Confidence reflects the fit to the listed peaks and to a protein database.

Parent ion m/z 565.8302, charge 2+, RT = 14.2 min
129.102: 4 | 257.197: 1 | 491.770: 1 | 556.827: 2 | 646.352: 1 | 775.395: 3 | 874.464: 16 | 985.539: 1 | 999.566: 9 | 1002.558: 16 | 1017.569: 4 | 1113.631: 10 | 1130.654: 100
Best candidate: KKVERQTEL
Confidence: about even
Runners-up: KKVEEKRVD - less likely
Different peptides fit this precursor.
Measured neutral mass: 1129.646 Da
Annotation for the leading candidate: {"646.352": "y5", "775.395": "y6", "874.464": "y7", "1002.558": "y8", "257.197": "b2", "999.566": "b8", "985.539": "y8-NH3", "491.770": "b8-NH3^2", "556.827": "prec-H2O^2", "1130.654": "prec"}

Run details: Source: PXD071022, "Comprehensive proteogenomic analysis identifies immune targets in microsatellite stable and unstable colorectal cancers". Sample source (organism): Homo sapiens. Conditions of this sample: material: primary tumor tissue (colon); clinical group: colorectal adenocarcinoma; extract: HLA class I peptides (W6/32 immunoprecipitation). The peptides went into the measurement without being digested by a protease. Data acquired on Orbitrap Ascend.